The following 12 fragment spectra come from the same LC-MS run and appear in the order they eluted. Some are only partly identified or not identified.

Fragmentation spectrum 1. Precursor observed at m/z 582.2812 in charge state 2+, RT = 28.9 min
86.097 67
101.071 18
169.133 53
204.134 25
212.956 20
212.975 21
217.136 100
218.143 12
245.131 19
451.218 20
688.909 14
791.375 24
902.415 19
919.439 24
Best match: IMQTDEEIGK (75%)
Neutral mass: 1162.548 Da
Peak labels:
86.097: L/I immonium
101.071: Q immonium
204.134: y(2)
217.136: a(2)
245.131: b(2)
451.218: y(8)-H2O++
791.375: y(7)
902.415: y(8)-NH3
919.439: y(8)

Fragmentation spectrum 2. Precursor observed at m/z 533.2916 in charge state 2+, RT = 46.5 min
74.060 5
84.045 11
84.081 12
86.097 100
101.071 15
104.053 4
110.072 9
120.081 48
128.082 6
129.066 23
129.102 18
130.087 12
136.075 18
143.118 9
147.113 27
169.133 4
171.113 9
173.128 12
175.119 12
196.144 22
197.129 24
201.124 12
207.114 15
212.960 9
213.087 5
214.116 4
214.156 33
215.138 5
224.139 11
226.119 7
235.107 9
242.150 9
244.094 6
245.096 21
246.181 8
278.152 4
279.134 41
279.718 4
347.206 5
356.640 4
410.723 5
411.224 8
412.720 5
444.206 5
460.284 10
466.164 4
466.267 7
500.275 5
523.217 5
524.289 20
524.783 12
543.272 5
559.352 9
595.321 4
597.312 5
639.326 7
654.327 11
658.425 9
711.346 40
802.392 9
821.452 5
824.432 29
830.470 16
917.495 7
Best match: QILGGMGYVK (99%)
Error: -0.2 ppm
Explained intensity: 51%
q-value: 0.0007
Neutral mass: 1064.569 Da
Termini: one end was not made by the enzyme
Peak labels:
84.045: Q-NH3 immonium
84.081: K-NH3 immonium
86.097: L/I immonium
101.071: a(1)
104.053: M immonium
129.102: y(1)-H2O
130.087: y(1)-NH3
136.075: Y immonium
143.118: internal-LG-CO
147.113: y(1)
171.113: internal-LG
214.156: a(2)
224.139: b(2)-H2O
242.150: b(2)
246.181: y(2)
412.720: y(8)++
466.267: y(4)
524.289: parent-H2O++
524.783: parent-NH3++
639.326: b(7)-H2O
654.327: y(6)
711.346: y(7)
802.392: b(8)-H2O
824.432: y(8)

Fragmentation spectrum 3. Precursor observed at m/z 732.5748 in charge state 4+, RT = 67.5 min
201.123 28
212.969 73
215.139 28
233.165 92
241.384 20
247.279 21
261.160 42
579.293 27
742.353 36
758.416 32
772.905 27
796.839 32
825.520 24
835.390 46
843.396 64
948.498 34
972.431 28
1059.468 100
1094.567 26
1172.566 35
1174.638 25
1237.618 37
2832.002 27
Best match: LFEGENEHLSSM(ox)NSYLSETYQEFR at M+1 (40%); or LFEGEN(deam)EHLSSM(ox)NSYLSETYQEFR (30%); or LFEGENEHLSSM(ox)N(deam)SYLSETYQEFR (20%)
Either deamidation, or the instrument picked a heavier isotope.
Neutral mass: 2926.270 Da (M+1 peak)
Peak labels (best match):
201.123: internal-LS
233.165: a(2)
261.160: b(2)
579.293: y(4)
742.353: y(5)
843.396: y(6)
972.431: y(7)
1059.468: y(8)
1172.566: y(9)

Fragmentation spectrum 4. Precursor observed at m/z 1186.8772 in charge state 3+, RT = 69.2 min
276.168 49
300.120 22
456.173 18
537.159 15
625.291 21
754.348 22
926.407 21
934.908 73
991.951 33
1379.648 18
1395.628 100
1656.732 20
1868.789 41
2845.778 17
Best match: TSVISDENPEQNYVLPDSSSPENTSLEFSDTR at M+1 (55%)
Neutral mass: 3557.610 Da (M+1 peak)
Peak labels:
276.168: y(2)
300.120: internal-PDS
456.173: internal-DENP
625.291: y(5)
754.348: y(6)
926.407: b(9)-NH3
934.908: y(17)++
1395.628: y(12)
1656.732: y(15)
1868.789: y(17)

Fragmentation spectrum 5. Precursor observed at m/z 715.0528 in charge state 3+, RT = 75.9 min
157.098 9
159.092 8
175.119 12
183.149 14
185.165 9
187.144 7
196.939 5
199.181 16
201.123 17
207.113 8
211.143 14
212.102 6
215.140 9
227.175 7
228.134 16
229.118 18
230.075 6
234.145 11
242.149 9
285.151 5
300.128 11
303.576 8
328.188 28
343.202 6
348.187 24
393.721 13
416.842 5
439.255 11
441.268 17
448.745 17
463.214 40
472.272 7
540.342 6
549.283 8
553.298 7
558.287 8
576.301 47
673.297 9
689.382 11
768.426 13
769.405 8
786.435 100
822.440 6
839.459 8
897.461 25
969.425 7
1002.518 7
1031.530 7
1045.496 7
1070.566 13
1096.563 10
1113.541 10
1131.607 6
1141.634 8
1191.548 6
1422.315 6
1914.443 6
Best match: LDVLVNNAYAGVQPILN(deam)NSK (95%)
Error: +2.1 ppm
Explained intensity: 76%
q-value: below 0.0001
Neutral mass: 2142.137 Da
Peak labels:
157.098: internal-GV
183.149: internal-PI-CO
199.181: internal-IL-CO
201.123: a(2)
211.143: internal-PI
227.175: internal-IL
228.134: internal-VQ
229.118: b(2)
230.075: internal-N(deam)N
234.145: y(2)
300.128: internal-NNA
328.188: b(3)
348.187: y(3)
393.721: y(7)++
439.255: internal-PILN(deam)
441.268: b(4)
448.745: y(8)-H2O++
463.214: y(4)
540.342: b(5)
553.298: internal-PILN(deam)N
558.287: y(5)-H2O
576.301: y(5)
689.382: y(6)
768.426: b(7)
769.405: y(7)-NH3
786.435: y(7)
822.440: b(8)-NH3
839.459: b(8)
897.461: y(8)-NH3
1002.518: b(9)
1070.566: y(10)
1113.541: b(11)-NH3
1141.634: y(11)

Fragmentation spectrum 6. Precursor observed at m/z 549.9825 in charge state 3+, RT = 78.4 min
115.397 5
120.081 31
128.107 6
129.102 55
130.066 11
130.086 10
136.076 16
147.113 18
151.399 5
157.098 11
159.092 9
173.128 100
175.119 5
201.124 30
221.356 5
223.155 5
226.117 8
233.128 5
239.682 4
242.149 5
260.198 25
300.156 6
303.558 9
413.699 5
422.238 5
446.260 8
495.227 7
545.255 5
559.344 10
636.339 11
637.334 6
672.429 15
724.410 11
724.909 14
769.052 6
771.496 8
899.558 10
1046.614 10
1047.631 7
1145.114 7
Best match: SLSADKFQVLLADLK (99%)
Error: +0.8 ppm
Explained intensity: 68%
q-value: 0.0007
Neutral mass: 1646.926 Da
Termini: one end was not made by the enzyme
Peak labels:
120.081: F immonium
129.102: y(1)-H2O
130.086: y(1)-NH3
147.113: y(1)
173.128: a(2)
201.124: b(2)
260.198: y(2)
300.156: internal-LAD
446.260: y(4)
559.344: y(5)
672.429: y(6)
724.410: y(13)++
724.909: y(13)++ 13C
771.496: y(7)
899.558: y(8)
1046.614: y(9)

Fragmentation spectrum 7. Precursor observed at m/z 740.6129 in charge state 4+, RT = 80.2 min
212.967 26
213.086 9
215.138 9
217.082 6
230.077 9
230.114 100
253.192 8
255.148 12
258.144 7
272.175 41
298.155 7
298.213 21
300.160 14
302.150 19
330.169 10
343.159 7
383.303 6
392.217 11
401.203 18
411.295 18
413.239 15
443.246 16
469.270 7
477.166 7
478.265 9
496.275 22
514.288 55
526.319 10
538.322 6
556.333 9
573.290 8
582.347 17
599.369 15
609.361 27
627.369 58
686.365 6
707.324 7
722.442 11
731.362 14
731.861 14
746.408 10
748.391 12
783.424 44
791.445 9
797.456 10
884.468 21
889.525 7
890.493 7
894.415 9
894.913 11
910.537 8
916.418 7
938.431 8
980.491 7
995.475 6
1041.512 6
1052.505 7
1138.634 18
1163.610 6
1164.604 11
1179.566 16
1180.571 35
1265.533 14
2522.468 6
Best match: ATFMVGSYGPRPEEYEFLTPIEEAPK at M+1 (60%)
Neutral mass: 2958.422 Da (M+1 peak)
Peak labels:
302.150: b(3)-H2O
392.217: y(7)++
573.290: y(5)
686.365: y(6)
783.424: y(7)
884.468: y(8)

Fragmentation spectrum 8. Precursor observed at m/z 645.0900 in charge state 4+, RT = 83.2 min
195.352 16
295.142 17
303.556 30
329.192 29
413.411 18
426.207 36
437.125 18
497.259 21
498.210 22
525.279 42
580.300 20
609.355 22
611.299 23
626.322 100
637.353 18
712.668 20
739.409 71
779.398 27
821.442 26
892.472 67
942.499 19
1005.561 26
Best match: IPADVDPLAITSSLSSDGVLTVN(-nh3)GPR (40%)
Neutral mass: 2576.331 Da
Peak labels:
329.192: y(3)
426.207: y(4)
497.259: y(10)-NH3++
525.279: y(5)
611.299: b(6)
626.322: y(6)
739.409: y(7)
821.442: b(8)
892.472: b(9)
1005.561: b(10)

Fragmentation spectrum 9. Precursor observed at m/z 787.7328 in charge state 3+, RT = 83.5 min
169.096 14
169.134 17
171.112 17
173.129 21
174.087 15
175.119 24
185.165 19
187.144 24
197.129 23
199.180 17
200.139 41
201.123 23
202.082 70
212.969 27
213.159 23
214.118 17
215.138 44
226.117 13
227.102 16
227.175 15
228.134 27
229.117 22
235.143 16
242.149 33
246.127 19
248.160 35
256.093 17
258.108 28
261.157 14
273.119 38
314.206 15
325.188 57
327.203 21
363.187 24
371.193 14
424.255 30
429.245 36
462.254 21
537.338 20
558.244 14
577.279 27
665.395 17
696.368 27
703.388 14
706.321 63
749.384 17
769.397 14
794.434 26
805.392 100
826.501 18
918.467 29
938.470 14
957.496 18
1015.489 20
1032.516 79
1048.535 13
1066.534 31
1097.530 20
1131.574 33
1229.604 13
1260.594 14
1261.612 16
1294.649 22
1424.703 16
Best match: NSAPVQVLQEYVNLVEDVDTK at M+1 (80%); or NSAPVQVLQ(deam)EYVNLVEDVDTK (20%)
Either deamidation, or the instrument picked a heavier isotope.
Neutral mass: 2360.177 Da (M+1 peak)
Peak labels (best match):
169.096: internal-AP
169.134: internal-PV-CO
174.087: a(2)
185.165: internal-VL-CO
197.129: internal-PV
200.139: internal-VQ-CO
201.123: internal-VE-CO
202.082: b(2)
213.159: internal-VL
214.118: internal-VN
228.134: internal-VQ
229.117: internal-VE
242.149: internal-LQ
248.160: y(2)
256.093: b(3)-NH3
258.108: internal-QE
273.119: b(3)
325.188: internal-PVQ
327.203: internal-VQV
363.187: y(3)
371.193: internal-LQE
424.255: internal-PVQV
462.254: y(4)
537.338: internal-PVQVL
577.279: y(5)
665.395: internal-PVQVLQ
696.368: b(7)
706.321: y(6)
749.384: y(20)+++
805.392: y(7)
918.467: y(8)
1015.489: y(9)-NH3
1032.516: y(9)
1048.535: b(10)-H2O
1131.574: y(10)
1229.604: b(11)
1294.649: y(11)
1424.703: b(13)-H2O

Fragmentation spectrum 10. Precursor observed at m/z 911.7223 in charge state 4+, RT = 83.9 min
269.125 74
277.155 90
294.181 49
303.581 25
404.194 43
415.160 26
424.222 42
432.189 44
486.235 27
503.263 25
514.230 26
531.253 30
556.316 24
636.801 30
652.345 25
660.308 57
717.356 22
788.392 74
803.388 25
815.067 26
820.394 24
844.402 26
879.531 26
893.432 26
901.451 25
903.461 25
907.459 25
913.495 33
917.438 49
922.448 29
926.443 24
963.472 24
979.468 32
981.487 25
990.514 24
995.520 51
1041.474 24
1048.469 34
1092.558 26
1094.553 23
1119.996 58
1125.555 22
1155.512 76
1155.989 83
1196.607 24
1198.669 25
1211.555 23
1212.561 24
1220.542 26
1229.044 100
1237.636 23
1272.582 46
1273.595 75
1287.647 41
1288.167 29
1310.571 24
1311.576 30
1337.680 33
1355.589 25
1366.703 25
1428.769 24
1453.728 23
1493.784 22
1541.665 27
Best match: PGNYVEPTIVTGLDHDASIVHTETFAPILYVFK (90%)
Error: -0.2 ppm
Explained intensity: 36%
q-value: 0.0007
Neutral mass: 3642.860 Da
Peak labels:
269.125: b(3)
277.155: y(2)-NH3
294.181: y(2)
404.194: a(4)
415.160: b(4)-NH3
432.189: b(4)
503.263: a(5)
514.230: b(5)-NH3
531.253: b(5)
556.316: y(4)
660.308: b(6)
788.392: b(15)-H2O++
879.531: y(7)
907.459: parent-NH3++++
922.448: b(26)+++
981.487: b(19)-H2O++
995.520: y(27)+++
1198.669: y(10)
1287.647: y(23)++
1428.769: y(12)

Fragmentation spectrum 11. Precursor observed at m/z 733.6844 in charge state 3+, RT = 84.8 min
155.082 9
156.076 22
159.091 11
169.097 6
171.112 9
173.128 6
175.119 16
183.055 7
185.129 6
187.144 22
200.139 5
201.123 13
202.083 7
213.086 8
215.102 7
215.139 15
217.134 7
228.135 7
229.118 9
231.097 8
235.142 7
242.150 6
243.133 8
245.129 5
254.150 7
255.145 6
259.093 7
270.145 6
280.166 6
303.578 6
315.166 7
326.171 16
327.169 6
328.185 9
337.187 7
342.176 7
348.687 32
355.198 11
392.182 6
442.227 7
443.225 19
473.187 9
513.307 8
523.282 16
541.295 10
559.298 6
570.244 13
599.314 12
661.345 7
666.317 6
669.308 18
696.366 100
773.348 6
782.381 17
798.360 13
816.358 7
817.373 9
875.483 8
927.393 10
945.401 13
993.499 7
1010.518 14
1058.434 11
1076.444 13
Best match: ETIEDVEEMLSNLPGVTSVH (99%)
Error: -4.5 ppm
Explained intensity: 71%
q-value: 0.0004
Neutral mass: 2198.031 Da
Termini: one end was not made by the enzyme
Peak labels:
155.082: internal-PG
156.076: y(1)
173.128: internal-LS-CO
187.144: internal-TI-CO
200.139: internal-NL-CO
201.123: internal-LS
202.083: internal-SN
213.086: b(2)-H2O
215.102: internal-DV
215.139: internal-TI
228.135: internal-NL
229.118: internal-VE
231.097: b(2)
243.133: internal-IE
254.150: internal-PGV
255.145: y(2)
259.093: internal-EE
315.166: internal-LSN
326.171: b(3)-H2O
342.176: y(3)
348.687: y(7)++
355.198: internal-PGVT
442.227: internal-PGVTS
443.225: y(4)
473.187: internal-EDVE
541.295: internal-PGVTSV
570.244: b(5)-H2O
599.314: y(6)
669.308: b(6)-H2O
696.366: y(7)
798.360: b(7)-H2O
816.358: b(7)
927.393: b(8)-H2O
945.401: b(8)
993.499: y(10)-NH3
1010.518: y(10)
1058.434: b(9)-H2O
1076.444: b(9)

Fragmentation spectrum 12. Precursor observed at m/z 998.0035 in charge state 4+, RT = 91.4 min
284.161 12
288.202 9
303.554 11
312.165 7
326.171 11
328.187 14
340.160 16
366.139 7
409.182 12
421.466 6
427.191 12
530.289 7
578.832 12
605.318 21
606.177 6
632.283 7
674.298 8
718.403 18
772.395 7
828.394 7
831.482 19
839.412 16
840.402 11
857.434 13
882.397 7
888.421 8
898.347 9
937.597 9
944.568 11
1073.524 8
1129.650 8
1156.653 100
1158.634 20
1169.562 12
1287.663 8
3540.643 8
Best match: STLVEIEDWLDKLMQLTEEPQNSMPDIIIWMIR at M+2 (80%); or STLVEIEDWLDKLMQ(deam)LTEEPQNSMPDIIIWMIR at M+1 (5%)
Either deamidation, or the instrument picked a heavier isotope.
Neutral mass: 3987.985 Da (M+2 peak)
Peak labels (best match):
284.161: b(3)-H2O
288.202: y(2)
326.171: internal-PDI
340.160: internal-PQN
427.191: internal-PQNS
530.289: b(5)
578.832: y(9)++
605.318: y(4)
718.403: y(5)
772.395: b(7)
831.482: y(6)
857.434: y(14)++
944.568: y(7)
1073.524: b(9)
1156.653: y(9)
1287.663: y(10)

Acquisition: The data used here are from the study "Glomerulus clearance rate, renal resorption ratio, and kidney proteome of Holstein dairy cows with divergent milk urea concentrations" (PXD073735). The analysed material came from Bos taurus. The sample: strain: German Holstein; material: kidney cortex and medulla; medium: total mixed ration, 15% crude protein. Protein cleavage by trypsin. Instrument of acquisition: Q Exactive HF.